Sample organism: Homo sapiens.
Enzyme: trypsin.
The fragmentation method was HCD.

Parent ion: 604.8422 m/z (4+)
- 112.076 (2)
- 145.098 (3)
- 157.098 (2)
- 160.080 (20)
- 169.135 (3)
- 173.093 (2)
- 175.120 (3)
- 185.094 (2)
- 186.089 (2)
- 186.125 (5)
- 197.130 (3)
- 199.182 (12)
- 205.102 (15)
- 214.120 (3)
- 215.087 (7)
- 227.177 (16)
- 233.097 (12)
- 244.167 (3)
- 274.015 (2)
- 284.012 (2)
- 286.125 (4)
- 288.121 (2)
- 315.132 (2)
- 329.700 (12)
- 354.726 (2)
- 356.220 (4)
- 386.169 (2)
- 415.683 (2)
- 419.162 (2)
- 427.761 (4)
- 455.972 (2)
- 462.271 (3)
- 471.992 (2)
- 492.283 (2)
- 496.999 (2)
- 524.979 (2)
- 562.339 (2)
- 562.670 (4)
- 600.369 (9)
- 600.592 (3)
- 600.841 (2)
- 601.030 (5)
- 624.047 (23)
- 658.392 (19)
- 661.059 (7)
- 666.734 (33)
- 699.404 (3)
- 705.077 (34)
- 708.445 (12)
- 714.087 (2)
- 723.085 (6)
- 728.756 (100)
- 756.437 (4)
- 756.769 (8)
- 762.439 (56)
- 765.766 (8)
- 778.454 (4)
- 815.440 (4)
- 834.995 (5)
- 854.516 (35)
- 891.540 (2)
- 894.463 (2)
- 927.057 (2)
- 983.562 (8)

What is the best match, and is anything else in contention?
MTADQAIIFVRAKRPNSIQTR
Match confidence: very high

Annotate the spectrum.
int(TA-CO) 145.098 | int(TA) 173.093 | y1 175.120 | a2 205.102 | b2-H2O 215.087 | b2 233.097 | b3-H2O 286.125 | int(TAD) 288.121 | int(ADQ) 315.132 | int(ADQA) 386.169 | b4 419.162 | y13(3+) 524.979 | y14(3+) 562.670 | y15(3+) 600.369 | y16(3+) 624.047 | y17(3+) 666.734 | y18(3+) 705.077 | y19(3+) 728.756 | y20(3+) 762.439 | y13-NH3(2+) 778.454 | y7 815.440 | y14-NH3(2+) 834.995 | y15-NH3(2+) 891.540 | y16-NH3(2+) 927.057
Probably co-isolated: LLEPVPVSVTR (2+), giving b2 227.177 | b3 356.220 | y4 462.271 | y6 658.392 | y8 854.516 | y9 983.562